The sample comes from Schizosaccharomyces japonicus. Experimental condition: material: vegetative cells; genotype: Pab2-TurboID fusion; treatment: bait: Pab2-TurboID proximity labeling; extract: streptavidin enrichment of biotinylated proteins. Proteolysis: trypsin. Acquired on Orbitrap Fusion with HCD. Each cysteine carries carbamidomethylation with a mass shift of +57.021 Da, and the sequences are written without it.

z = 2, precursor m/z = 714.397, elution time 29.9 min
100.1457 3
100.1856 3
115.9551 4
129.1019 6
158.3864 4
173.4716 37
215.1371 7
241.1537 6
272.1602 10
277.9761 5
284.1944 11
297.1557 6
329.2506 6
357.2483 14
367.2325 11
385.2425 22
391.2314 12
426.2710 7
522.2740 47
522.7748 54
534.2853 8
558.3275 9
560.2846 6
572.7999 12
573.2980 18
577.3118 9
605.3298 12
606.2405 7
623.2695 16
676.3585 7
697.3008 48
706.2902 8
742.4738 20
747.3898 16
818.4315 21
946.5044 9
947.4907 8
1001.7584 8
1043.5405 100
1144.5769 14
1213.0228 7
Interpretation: LGITPQAAAASSVNK
Confidence in the match: 0.99
Other candidates: none
Formula: C61H106N18O21
Intensity explained: 59%
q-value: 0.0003
Protein: 5'-3' exoribonuclease (dhp1, B6K211)
Taxon: Schizosaccharomyces japonicus
Precursor neutral mass: 1426.779 Da
Order taken from the database: L1-I3, P5-Q6, S11-K15
Peak labels:
* 1043.54 = y11
* 522.77 = y11^2+ M+1
* 522.27 = y11^2+
* 385.24 = b4
* 818.43 = y9
* 747.39 = y8
* 357.25 = a4
* 1144.58 = y12
* 572.80 = y12^2+
* 605.33 = y6
* 367.23 = b4-18
* 284.19 = b3
* 272.16 = int(GIT)
* 534.29 = y5
* 676.36 = y7
* 215.14 = int(IT)
* 129.10 = y1-18
* 297.16 = int(PQA)